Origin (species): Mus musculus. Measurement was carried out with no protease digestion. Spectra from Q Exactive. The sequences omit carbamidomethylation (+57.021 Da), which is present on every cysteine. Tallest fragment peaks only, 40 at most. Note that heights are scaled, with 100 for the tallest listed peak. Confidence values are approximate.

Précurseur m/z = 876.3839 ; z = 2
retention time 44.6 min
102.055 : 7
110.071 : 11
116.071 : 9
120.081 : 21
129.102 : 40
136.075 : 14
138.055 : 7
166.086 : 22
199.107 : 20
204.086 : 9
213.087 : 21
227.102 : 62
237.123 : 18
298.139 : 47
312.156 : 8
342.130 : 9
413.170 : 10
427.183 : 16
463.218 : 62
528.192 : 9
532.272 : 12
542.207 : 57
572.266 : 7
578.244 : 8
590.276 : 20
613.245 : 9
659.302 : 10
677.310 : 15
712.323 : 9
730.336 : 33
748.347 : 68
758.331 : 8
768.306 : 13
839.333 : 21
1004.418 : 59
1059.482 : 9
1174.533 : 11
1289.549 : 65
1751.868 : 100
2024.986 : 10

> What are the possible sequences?
1. TDKSSASAPDVDDPEAF - confident, 99%

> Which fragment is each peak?
y1 (166.086); y2 (237.123); y4 (463.218); y5 (578.244); y9 (1004.418); b6 (590.276); b7 (677.310); b8 (748.347); b11 (1059.482); b13 (1289.549); b15^2 (758.331); b6-18 (572.266); b7-18 (659.302); b8-18 (730.336); PE-28 internal (199.107); PD internal (213.087); PE internal (227.102); PEA internal (298.139); PDV internal (312.156); DPE internal (342.130); PDVD internal (427.183); PDVDD internal (542.207); immonium E (102.055); immonium F (120.081)